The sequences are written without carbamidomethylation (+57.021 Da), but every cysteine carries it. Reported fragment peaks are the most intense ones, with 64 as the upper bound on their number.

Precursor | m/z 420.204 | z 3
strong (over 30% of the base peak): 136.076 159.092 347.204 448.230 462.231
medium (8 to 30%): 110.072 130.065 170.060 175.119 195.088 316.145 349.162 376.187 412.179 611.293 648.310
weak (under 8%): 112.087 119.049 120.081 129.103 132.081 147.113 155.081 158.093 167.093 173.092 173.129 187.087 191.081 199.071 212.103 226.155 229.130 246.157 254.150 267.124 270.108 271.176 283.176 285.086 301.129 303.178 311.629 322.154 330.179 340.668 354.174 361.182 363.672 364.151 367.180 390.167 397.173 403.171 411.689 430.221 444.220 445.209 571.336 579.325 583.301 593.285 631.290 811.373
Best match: HGPGVYWDTAR - 0.99
PTMs: none; From protein: Flagellar radial spoke protein 1 (RSP1, Q27YU0); Position in protein: 656-666; Order not fixed by the main ion series: H1-G2, P3-G4
Marked peaks: H immonium (110.072); R-17 immonium (112.087); Y immonium (136.076); internal-GP (155.081); y1-17 (158.093); W immonium (159.092); a2 (167.093); internal-TA (173.092); y1 (175.119); b2 (195.088); internal-GPG (212.103); y2-17 (229.130); y2 (246.157); internal-PGV (254.150); y5-17^2+ (316.145); y3-17 (330.179); y3 (347.204); b4 (349.162); b5-18 (430.221); y4-18 (444.220); y4-17 (445.209); b5 (448.230); y4 (462.231); a6 (583.301); b6-18 (593.285); b6 (611.293); y5 (648.310); y6 (811.373)

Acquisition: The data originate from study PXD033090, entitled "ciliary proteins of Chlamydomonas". Sample from Chlamydomonas reinhardtii. Sample conditions: strain: 21gr (CC-1690, mt+); genotype: wild type; material: cilia. Cleavage enzyme: trypsin. The measurements used Q Exactive HF as the mass spectrometer and HCD for fragmentation.